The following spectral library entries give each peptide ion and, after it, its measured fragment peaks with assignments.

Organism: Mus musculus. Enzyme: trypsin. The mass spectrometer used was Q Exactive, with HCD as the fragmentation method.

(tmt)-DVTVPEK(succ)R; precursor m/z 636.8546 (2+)
110.072 171
112.087 118 immonium R-NH3
115.087 65
116.071 114
120.081 69
136.076 51
140.107 58
157.109 51 y1-H2O
158.092 217 y1-NH3
158.118 507
159.092 54
175.119 999 y1
184.097 175
186.153 45
188.129 58
188.160 44
227.103 52 internal-PE
230.170 412 intact tag
242.125 60
244.129 47
246.156 62
248.181 99
269.150 43
273.212 132
276.167 218
286.188 49
288.203 58
290.146 65
303.214 476
345.197 545 b1
355.198 47
376.276 135
386.204 56 y2-NH3
403.230 318 y2
416.271 116 a2
444.266 208 b2
455.214 51 internal-PEK(succ)
473.328 53
501.288 116
512.281 77
527.303 170 b3-H2O
529.309 65
545.314 559 b3
578.337 47
586.341 59
586.846 558
600.354 64
612.298 103 y4-NH3
614.298 125
616.387 136 a4
626.371 179 b4-H2O
629.325 100 y4
641.287 53
644.382 405 b4
744.244 45
770.331 76
828.496 111
842.483 54 a6
870.479 131 b6
928.512 157 y7
1017.561 94
1018.577 65
1115.560 45
1117.593 116
Chance of being right: 0.90